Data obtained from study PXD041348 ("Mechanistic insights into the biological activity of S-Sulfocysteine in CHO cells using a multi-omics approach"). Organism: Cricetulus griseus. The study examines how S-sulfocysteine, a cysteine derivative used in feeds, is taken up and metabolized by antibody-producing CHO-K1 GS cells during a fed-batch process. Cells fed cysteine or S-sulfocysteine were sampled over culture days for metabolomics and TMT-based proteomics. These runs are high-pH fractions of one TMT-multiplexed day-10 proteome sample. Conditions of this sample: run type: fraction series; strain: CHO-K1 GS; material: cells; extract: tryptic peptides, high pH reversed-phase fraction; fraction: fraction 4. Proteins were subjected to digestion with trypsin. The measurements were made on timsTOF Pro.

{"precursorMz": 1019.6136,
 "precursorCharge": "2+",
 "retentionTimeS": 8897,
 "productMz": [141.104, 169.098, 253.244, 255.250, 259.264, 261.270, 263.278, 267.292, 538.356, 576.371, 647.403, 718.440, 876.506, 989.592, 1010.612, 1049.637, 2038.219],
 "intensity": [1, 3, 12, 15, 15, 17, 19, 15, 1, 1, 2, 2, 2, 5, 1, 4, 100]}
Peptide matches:
* [TMTpro]-SALAASALPALVMSK[TMTpro] - 90%
Formula: C79[13C]14H162N18[15N]4O25S
Theoretical neutral mass: 2037.2153 Da
Intensity explained: 55%
Measured neutral mass: 2037.213 Da
Peaks accounted for: 538.356 (y2+), 1049.637 (y7+), 576.371 (b3+), 647.403 (b4+), 718.440 (b5+), 876.506 (b7+), 989.592 (b8+), 1010.612 (precursor-H2O++), 2038.219 (precursor+)